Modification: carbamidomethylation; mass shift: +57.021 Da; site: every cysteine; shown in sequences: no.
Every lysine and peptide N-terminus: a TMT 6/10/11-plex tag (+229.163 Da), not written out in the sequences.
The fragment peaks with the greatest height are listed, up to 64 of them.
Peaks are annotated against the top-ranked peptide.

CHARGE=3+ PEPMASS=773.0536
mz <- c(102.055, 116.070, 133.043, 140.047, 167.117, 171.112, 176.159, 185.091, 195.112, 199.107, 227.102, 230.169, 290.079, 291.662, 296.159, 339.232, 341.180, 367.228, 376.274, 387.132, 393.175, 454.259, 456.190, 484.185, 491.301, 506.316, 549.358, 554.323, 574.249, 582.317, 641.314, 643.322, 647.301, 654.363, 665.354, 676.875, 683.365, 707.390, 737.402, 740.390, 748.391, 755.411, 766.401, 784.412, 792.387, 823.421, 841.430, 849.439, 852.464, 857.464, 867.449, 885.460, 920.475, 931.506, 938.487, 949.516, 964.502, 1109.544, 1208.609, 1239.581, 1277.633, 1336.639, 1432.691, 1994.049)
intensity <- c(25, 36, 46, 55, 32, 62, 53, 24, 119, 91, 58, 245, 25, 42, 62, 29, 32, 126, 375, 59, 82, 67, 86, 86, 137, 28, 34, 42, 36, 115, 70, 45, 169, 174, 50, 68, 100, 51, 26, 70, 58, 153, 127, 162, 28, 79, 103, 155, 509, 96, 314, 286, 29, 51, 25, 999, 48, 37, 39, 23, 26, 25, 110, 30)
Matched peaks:
m/z 376.274: y_1+
m/z 491.301: y_2+
m/z 654.363: y_3+
m/z 755.411: y_4+
m/z 852.464: y_5+
m/z 949.516: y_6+
m/z 1109.544: y_7+
m/z 1432.691: y_10+
m/z 367.228: b_1+
m/z 454.259: b_2+
m/z 582.317: b_3+
m/z 291.662: b_3++
m/z 683.365: b_4+
m/z 784.412: b_5+
m/z 885.460: b_6+
m/z 1208.609: b_9+
m/z 737.402: y_4-H2O+
m/z 931.506: y_6-H2O+
m/z 665.354: b_4-H2O+
m/z 766.401: b_5-H2O+
m/z 867.449: b_6-H2O+
m/z 964.502: b_7-H2O+
m/z 339.232: a_1+
m/z 554.323: a_3+
m/z 857.464: a_6+
m/z 167.117: internal PP-CO
m/z 171.112: internal TP-CO
m/z 195.112: internal PP
m/z 199.107: internal TP
m/z 227.102: internal PE
m/z 290.079: internal EC
m/z 296.159: internal TPP
m/z 387.132: internal PEC
m/z 456.190: internal CPPT
m/z 484.185: internal PPEC
m/z 574.249: internal PPTYD
m/z 102.055: imm. E
m/z 133.043: imm. C(cam)
m/z 230.169: whole tag
Proposed peptides:
1. HSQTTTPPECPPTYDK, very strong, 99%
Modified residues: only the fixed ones
Formula: C95[13C]8H159N23[15N]2O33S
Mass error: -3.1 ppm
Matched intensity: 79%
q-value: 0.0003
Observed mass: 2316.139 Da
Stretches of unproven order: P7-E9

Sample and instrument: This sample is of Nematostella vectensis origin. The sample: material: decellularized mesoglea (extracellular matrix). Protease for the digest: trypsin. Acquired on Q Exactive.